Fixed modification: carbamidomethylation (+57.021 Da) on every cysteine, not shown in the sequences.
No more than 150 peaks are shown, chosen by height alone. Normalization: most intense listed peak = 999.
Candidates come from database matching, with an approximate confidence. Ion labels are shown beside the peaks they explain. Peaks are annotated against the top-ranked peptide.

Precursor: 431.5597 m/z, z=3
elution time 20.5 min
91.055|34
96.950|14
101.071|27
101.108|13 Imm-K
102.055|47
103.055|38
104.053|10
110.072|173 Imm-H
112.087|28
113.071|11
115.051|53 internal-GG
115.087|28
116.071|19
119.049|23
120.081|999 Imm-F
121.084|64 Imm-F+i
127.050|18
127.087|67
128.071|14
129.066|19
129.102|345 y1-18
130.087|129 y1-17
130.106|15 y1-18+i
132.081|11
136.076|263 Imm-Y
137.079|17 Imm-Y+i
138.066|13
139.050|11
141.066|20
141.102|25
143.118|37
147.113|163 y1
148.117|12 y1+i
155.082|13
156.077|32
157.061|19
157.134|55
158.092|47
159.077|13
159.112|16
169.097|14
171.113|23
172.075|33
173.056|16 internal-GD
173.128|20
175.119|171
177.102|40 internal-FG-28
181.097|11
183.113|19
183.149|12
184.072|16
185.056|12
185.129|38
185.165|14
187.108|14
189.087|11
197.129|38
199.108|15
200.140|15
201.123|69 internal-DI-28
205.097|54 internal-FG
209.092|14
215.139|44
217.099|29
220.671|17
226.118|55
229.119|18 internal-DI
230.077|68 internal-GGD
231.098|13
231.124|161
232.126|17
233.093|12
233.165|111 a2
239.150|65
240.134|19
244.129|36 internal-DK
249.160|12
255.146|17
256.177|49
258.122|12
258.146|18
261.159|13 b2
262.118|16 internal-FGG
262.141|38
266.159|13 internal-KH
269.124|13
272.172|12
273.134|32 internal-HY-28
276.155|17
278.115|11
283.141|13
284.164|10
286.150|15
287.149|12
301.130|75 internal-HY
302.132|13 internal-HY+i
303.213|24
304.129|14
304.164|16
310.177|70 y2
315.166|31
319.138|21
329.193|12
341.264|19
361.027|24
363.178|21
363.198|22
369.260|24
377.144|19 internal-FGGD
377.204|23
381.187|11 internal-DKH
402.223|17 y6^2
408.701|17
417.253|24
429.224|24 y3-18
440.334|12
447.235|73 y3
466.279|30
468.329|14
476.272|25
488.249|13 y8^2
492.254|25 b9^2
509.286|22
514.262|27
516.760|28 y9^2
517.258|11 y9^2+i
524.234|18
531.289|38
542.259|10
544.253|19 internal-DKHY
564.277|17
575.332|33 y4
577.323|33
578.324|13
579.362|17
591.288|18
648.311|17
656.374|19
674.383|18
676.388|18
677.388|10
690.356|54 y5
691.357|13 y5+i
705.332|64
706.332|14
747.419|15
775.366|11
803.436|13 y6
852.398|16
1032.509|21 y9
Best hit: LFGGDIDKHYK
Confidence: 90%
Close rivals: IFGGDIDKHYK (5%)
Chemical formula: C60H89N15O17; Mass error: +0.9 ppm; Bond coverage: 8 of 10; Neutral mass: 1291.657 Da

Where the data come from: The peptides result from digestion with trypsin. How were the ions fragmented? By HCD.